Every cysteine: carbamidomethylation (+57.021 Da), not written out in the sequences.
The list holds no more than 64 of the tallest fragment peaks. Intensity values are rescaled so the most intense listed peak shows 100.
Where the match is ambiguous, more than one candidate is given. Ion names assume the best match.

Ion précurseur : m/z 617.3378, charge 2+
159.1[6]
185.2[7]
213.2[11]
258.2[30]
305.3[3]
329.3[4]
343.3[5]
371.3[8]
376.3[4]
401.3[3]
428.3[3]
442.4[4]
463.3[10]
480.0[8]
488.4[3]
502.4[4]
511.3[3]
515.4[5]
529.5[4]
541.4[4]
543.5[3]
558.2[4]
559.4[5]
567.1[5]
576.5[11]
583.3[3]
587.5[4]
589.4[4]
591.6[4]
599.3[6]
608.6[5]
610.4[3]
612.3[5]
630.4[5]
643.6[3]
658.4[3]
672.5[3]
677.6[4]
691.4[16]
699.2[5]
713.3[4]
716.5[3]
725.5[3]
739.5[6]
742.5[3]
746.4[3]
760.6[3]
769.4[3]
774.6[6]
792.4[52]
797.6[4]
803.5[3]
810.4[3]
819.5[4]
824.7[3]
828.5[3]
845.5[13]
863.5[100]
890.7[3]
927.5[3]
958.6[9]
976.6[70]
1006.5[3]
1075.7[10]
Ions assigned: 305.3 y3+; 376.3 y4+; 463.3 y5+; 576.5 y6+; 691.4 y7+; 792.4 y8+; 863.5 y9+; 976.6 y10+; 1075.7 y11+; 159.1 b2+; 258.2 b3+; 371.3 b4+; 442.4 b5+; 658.4 b7+; 559.4 y6-NH3+; 845.5 y9-H2O+; 958.6 y10-H2O+; 343.3 a4+; 515.4 a6+; 630.4 a7+
Interpretation: SAVIATDLSAASK (99%)
Mods: none
Formula: C52H92N14O20
Matched intensity: 67%
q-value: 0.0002
Residues whose order the peaks leave open: S1-A2, A11-K13

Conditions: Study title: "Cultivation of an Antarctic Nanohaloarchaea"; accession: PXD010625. The sample: run type: fraction series; organism: Candidatus Nanohaloarchaeum antarcticus with Halorubrum lacusprofundi (enrichment co-culture); material: cells (whole cell protein extract); extract: SDS-PAGE gel slice, in-gel trypsin digest; fraction: gel slice below 52 kDa. Cleavage enzyme: trypsin. Analysis was carried out on Orbitrap Fusion Lumos. MS2 resolution: low (0.5 m/z tolerance).